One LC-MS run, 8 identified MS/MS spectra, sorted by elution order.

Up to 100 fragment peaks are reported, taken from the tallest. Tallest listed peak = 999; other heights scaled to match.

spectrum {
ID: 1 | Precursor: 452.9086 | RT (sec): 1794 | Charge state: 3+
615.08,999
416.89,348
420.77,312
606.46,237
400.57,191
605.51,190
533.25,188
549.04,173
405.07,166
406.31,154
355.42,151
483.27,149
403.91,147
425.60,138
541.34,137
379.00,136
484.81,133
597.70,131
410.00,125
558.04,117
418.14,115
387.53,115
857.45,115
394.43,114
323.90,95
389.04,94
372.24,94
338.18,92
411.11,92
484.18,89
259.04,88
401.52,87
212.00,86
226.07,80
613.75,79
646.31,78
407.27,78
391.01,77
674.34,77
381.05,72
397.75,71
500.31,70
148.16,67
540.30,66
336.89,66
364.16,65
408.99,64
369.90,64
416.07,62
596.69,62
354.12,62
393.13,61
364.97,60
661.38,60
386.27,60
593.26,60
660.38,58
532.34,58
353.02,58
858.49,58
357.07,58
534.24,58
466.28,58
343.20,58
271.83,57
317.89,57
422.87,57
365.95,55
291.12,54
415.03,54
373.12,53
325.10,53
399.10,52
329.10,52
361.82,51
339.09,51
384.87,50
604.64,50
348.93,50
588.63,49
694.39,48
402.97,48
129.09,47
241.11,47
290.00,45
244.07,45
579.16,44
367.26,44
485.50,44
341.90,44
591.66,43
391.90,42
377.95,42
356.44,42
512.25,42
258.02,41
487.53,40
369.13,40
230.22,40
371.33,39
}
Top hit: KNEQPNLKKEE
Confidence: near certain
Alternatives: none found
Monoisotopic mass: 1355.7045 Da
Order not shown by the fragments: E3-Q4, P5-N6, K9-E10
Annotation:
- 615.08: y10++
- 605.51: b10++
- 533.25: y4
- 405.07: y3
- 483.27: b4-NH3
- 403.91: b7-H2O++ or b10+++
- 558.04: y9++
- 857.45: y7
- 323.90: y5++
- 259.04: y2-H2O
- 646.31: y5
- 500.31: b4
- 148.16: y1
- 858.49: y7 isotope
- 534.24: y4 isotope

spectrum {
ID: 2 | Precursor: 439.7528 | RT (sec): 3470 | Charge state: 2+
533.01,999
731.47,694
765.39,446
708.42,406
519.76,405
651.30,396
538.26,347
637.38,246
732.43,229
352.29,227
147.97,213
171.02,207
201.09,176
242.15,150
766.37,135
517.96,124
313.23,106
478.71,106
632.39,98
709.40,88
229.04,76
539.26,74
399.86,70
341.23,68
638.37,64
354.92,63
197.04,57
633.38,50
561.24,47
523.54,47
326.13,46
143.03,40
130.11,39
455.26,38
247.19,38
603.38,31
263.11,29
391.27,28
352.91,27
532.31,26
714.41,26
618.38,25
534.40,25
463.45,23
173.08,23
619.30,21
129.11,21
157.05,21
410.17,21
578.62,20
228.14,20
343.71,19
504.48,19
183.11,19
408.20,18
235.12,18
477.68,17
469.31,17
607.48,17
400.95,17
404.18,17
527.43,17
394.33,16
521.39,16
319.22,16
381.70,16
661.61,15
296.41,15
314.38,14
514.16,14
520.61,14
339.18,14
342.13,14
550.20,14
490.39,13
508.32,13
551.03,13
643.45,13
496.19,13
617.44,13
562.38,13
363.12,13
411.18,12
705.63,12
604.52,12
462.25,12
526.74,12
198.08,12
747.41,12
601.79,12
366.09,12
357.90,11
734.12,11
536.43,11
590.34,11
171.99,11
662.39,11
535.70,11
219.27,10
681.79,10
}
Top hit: LGAVKYVE
Confidence: near certain
Alternatives: none found
Monoisotopic mass: 877.4909 Da
Order not shown by the fragments: none
Annotation:
- 731.47: b7
- 765.39: y7
- 708.42: y6
- 538.26: y4
- 637.38: y5
- 732.43: b7 isotope
- 147.97: y1
- 171.02: b2
- 242.15: b3
- 766.37: y7 isotope
- 313.23: a4
- 632.39: b6
- 709.40: y6 isotope
- 229.04: y2-H2O
- 539.26: y4 isotope
- 341.23: b4
- 638.37: y5 isotope
- 633.38: b6 isotope
- 143.03: a2
- 130.11: y1-H2O
- 247.19: y2
- 714.41: b7-NH3
- 410.17: y3

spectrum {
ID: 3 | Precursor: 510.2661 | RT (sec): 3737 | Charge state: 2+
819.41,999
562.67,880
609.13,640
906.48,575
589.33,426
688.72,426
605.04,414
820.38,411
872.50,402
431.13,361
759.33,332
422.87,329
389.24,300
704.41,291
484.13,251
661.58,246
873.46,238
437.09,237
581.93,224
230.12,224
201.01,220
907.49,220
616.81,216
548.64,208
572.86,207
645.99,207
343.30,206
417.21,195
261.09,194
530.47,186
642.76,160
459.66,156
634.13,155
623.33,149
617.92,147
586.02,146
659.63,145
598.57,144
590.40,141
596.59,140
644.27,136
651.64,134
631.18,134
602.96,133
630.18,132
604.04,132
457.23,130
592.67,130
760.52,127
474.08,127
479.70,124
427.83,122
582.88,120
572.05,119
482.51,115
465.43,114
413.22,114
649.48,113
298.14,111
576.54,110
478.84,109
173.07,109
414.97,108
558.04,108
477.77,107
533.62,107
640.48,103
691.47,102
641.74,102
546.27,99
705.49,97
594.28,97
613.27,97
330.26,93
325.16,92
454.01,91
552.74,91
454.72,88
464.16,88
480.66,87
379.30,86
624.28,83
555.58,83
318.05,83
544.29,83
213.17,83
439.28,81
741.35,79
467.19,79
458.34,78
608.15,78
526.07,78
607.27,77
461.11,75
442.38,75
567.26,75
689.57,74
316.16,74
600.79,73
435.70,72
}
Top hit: ISDDVTKIE
Confidence: near certain
Alternatives: none found
Monoisotopic mass: 1018.5183 Da
Order not shown by the fragments: V5-T6
Annotation:
- 819.41: y7
- 906.48: y8
- 589.33: y5
- 820.38: y7 isotope
- 872.50: b8
- 431.13: b4
- 759.33: b7
- 389.24: y3
- 704.41: y6
- 873.46: b8 isotope
- 907.49: y8 isotope
- 261.09: y2
- 590.40: y5 isotope
- 760.52: b7 isotope
- 298.14: b3-H2O
- 173.07: a2
- 705.49: y6 isotope
- 613.27: b6-H2O
- 741.35: b7-H2O
- 316.16: b3

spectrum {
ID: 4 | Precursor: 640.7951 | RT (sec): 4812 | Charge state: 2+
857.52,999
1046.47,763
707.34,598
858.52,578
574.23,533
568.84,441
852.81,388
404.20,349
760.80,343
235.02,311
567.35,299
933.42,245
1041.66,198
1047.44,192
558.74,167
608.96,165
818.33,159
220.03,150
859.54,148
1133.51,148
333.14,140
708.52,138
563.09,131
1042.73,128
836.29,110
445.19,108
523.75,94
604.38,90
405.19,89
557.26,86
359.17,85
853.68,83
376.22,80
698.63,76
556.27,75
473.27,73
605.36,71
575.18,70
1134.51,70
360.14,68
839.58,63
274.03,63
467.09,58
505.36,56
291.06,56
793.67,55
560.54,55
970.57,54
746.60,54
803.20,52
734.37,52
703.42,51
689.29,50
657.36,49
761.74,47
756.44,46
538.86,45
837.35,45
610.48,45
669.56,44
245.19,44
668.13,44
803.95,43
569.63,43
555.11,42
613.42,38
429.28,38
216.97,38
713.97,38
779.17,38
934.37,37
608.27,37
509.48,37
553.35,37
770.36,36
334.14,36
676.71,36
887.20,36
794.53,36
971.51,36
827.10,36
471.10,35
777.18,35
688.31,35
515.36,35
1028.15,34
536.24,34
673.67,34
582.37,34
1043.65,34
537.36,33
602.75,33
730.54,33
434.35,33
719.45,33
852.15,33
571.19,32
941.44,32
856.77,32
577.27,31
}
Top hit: KANMEPFDISE
Confidence: near certain
Alternatives: none found
Monoisotopic mass: 1279.5755 Da
Order not shown by the fragments: K1-M4, P6-F7
Annotation:
- 1046.47: b9
- 707.34: y6
- 574.23: b5
- 235.02: y2
- 567.35: b10++
- 933.42: b8
- 1047.44: b9 isotope
- 818.33: b7
- 1133.51: b10
- 708.52: y6 isotope
- 836.29: y7
- 445.19: b4
- 523.75: b9++
- 557.26: b5-NH3
- 556.27: b5-H2O
- 575.18: b5 isotope
- 689.29: y6-H2O
- 837.35: y7 isotope
- 934.37: b8 isotope

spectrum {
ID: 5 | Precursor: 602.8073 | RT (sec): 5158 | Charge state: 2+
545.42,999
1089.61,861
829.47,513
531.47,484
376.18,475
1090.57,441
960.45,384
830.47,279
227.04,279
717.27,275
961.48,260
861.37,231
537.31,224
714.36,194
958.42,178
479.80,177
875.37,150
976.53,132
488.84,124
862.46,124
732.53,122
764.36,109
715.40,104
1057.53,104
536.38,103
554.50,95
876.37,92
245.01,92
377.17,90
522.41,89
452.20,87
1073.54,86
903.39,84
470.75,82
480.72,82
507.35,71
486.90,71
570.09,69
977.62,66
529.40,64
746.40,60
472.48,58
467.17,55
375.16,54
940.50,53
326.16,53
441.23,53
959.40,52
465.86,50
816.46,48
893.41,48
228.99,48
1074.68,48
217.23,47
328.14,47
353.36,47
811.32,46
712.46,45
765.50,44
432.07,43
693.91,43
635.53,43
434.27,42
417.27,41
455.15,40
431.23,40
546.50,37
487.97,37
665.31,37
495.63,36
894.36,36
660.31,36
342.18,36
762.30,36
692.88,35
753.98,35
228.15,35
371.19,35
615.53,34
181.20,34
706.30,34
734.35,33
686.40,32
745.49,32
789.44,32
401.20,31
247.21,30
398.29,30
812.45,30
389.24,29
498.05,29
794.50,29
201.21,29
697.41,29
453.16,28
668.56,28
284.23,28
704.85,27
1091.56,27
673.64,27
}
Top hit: TTVSVGDGIGAVE
Confidence: near certain
Alternatives: none found
Monoisotopic mass: 1203.5983 Da
Order not shown by the fragments: T1-V3, V5-D7, G8-I9, G10-A11
Annotation:
- 545.42: y6
- 717.27: y8 or b8
- 958.42: b11
- 1057.53: b12
- 903.39: y10
- 375.16: y4
- 940.50: b11-H2O
- 959.40: b11 isotope
- 816.46: y9
- 546.50: y6 isotope
- 371.19: b4-H2O
- 247.21: y2
- 389.24: b4
- 284.23: b3-H2O

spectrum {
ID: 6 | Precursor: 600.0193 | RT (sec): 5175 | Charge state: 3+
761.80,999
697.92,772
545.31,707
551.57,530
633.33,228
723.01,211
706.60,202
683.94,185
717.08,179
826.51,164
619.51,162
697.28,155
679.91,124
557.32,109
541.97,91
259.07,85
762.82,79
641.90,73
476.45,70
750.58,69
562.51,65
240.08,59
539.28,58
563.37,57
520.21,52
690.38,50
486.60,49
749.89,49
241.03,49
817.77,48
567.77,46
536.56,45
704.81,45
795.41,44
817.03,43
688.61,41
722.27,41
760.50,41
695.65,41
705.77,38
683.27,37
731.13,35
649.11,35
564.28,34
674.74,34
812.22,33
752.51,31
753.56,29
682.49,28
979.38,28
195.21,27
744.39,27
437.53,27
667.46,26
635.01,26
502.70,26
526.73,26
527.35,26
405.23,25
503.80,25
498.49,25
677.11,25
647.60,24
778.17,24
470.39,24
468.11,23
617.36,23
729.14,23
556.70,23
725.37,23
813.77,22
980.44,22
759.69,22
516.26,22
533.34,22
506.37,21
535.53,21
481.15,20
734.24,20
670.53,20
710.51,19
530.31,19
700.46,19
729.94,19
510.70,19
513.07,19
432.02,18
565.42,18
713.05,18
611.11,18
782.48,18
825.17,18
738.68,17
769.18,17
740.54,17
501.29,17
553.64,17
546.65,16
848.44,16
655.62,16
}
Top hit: LLDRLALRSLIEKEE
Confidence: near certain
Alternatives: none found
Monoisotopic mass: 1797.0360 Da
Order not shown by the fragments: L1-A6, L7-S9
Annotation:
- 761.80: b13++
- 697.92: b12++
- 633.33: b11++
- 259.07: y2-H2O
- 760.50: y6
- 682.49: b6
- 405.23: y3

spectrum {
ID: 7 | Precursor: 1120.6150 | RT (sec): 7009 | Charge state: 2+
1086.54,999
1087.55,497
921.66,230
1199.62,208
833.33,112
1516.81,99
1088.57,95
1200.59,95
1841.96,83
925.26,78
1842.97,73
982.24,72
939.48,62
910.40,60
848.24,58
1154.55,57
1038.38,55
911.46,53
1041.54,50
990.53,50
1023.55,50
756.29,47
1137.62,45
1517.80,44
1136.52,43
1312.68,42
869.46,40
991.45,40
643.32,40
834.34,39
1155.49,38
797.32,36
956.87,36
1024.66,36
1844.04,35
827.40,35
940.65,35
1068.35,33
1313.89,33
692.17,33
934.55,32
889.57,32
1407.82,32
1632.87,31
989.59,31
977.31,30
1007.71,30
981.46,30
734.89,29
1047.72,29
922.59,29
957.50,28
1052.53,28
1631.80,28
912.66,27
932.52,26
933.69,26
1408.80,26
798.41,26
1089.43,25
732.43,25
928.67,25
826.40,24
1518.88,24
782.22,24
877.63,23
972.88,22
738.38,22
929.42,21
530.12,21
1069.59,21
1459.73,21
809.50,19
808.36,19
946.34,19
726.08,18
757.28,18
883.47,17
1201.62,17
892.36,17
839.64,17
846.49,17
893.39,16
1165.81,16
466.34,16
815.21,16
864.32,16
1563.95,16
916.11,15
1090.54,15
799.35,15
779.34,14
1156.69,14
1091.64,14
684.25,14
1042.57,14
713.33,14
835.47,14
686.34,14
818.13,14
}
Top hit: IITAPLDGM(ox)ILPGVTRDSILE
Confidence: near certain
Alternatives: none found
Monoisotopic mass: 2239.2134 Da
Order not shown by the fragments: I1-A4, P5-L6, R16-E21
Annotation:
- 1086.54: y10
- 1087.55: y10 isotope
- 921.66: y17++
- 1199.62: y11
- 833.33: y7
- 1516.81: y14
- 1200.59: y11 isotope
- 1841.96: y17
- 1842.97: y17 isotope
- 910.40: b9-H2O
- 1154.55: b11
- 1041.54: b10
- 1023.55: b10-H2O
- 1517.80: y14 isotope
- 1136.52: b11-H2O
- 1312.68: y12
- 834.34: y7 isotope
- 1155.49: b11 isotope
- 1024.66: b10-H2O isotope
- 1407.82: b14
- 1632.87: y15 isotope
- 989.59: y9
- 1631.80: y15
- 932.52: y8
- 1408.80: b14 isotope
- 732.43: y6
- 1459.73: y13
- 1042.57: b10 isotope

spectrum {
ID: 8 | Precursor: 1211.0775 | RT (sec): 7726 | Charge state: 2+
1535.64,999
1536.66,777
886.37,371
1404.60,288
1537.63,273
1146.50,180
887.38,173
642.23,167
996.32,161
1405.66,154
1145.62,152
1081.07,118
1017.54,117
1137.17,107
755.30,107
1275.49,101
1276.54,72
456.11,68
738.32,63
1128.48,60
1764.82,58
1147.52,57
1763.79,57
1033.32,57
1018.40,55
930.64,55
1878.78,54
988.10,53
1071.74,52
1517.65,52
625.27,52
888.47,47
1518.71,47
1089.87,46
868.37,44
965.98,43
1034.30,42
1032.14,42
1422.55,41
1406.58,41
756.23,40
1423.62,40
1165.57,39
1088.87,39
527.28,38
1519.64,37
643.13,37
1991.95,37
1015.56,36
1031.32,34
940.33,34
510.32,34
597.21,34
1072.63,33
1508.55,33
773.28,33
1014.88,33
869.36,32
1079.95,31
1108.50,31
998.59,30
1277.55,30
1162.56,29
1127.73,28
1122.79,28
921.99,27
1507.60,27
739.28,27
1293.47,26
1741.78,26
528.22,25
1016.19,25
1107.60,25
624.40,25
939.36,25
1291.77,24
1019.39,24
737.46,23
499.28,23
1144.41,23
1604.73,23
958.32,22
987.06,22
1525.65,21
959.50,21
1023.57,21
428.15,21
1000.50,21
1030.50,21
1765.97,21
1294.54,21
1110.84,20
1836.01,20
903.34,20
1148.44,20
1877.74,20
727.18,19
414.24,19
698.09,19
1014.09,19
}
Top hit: IEQFYNTHIEEMPMNIADLI
Confidence: near certain
Alternatives: none found
Monoisotopic mass: 2420.1392 Da
Order not shown by the fragments: I1-T7, I9-E11, P13-M14, A17-I20
Annotation:
- 1535.64: b12
- 1536.66: b12 isotope
- 886.37: y8
- 1404.60: b11
- 1146.50: b9 or y10
- 887.38: y8 isotope
- 996.32: b16++
- 1405.66: b11 isotope
- 1145.62: b19++ or y19-H2O++
- 1081.07: y18-H2O++
- 1017.54: y9
- 1275.49: y11 or b10
- 1764.82: b14 isotope
- 1763.79: b14
- 1033.32: b8
- 1018.40: y9 isotope
- 1517.65: b12-H2O
- 1034.30: b8 isotope
- 1015.56: b8-H2O
- 1604.73: a13
- 1525.65: y13
- 1000.50: y9-NH3
- 1877.74: b15

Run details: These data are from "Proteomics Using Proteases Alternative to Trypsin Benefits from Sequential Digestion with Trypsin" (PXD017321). This sample is of Schizosaccharomyces pombe OY26 origin. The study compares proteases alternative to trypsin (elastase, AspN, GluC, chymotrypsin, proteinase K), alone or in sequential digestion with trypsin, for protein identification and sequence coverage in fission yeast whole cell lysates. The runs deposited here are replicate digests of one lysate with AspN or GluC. Sample details: strain: oy26; material: whole cell lysate; extract: in-gel digest with GluC. Cleaved with Glu-C. Acquisition details: instrument LTQ Orbitrap Elite, fragmentation CID. Expect fragment mass errors of up to 0.5 m/z.